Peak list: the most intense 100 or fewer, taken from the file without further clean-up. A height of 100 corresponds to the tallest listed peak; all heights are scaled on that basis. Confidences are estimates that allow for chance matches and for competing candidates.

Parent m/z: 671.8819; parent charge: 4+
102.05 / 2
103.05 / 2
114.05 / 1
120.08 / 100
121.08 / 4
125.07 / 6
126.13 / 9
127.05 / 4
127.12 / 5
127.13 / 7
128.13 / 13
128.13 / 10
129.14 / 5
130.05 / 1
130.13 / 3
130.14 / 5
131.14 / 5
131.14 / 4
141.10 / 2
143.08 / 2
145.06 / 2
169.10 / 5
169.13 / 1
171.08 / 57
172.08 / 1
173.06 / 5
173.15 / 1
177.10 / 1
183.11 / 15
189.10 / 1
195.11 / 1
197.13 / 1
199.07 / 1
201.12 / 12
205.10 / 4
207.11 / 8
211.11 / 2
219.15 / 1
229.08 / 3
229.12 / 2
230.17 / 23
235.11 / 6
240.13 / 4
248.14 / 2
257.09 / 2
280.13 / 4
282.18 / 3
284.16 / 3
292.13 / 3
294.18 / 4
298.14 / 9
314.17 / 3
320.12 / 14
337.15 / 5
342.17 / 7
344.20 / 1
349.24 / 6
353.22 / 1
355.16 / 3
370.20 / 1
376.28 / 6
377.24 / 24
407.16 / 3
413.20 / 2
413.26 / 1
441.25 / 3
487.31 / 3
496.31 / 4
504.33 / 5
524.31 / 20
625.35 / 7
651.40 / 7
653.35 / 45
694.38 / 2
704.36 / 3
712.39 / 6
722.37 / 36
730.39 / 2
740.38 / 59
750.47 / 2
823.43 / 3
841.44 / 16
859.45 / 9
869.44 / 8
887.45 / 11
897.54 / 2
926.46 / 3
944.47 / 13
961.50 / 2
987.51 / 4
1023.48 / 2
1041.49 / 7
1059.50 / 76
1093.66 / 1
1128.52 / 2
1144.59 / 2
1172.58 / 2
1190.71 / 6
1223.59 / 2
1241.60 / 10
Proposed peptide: (ac)-ADLANEEK(tmt)PAIAPPVFVFQK(tmt)
Conf.: 99%
Chemical formula: C120[13C]8H200N26[15N]2O34
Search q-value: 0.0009
Stretches of unproven order: N5-I11, P14-V15
Identified fragments: 102.05: E immonium, 114.05: b1, 120.08: F immonium, 121.08: F immonium 13C, 126.13: reporter, 127.12: reporter, 127.13: reporter, 128.13: reporter, 128.13: reporter, 129.14: reporter, 130.13: reporter, 130.14: reporter, 131.14: reporter, 131.14: reporter, 229.08: b2, 230.17: cleaved tag, 282.18: internal PAI, 294.18: internal PPV, 314.17: a3, 342.17: b3, 344.20: internal PVF, 353.22: internal PAIA, 376.28: y1, 413.20: b4, 441.25: internal PPVF, 487.31: y2-NH3, 504.33: y2, 651.40: y3, 712.39: b11²⁺, 730.39: internal NEEK(tmt), 750.47: y4, 897.54: y5, 1093.66: y7, 1190.71: y8

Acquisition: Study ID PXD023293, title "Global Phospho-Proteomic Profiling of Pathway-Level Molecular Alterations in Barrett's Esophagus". Sampled organism(s): Homo sapiens. Pilot study mapping proteome and phosphoproteome changes in Barrett's esophagus lesions versus paired adjacent normal squamous tissue and biopsies from non-Barrett's patients. Two cohorts of ten biopsies each (discovery, deeply fractionated; validation, shallow) were TMT-multiplexed, with phosphopeptide enrichment. Enzyme: trypsin. Instrument used: Q Exactive HF-X. The software merged each recognised isotope cluster into one peak at charge 1.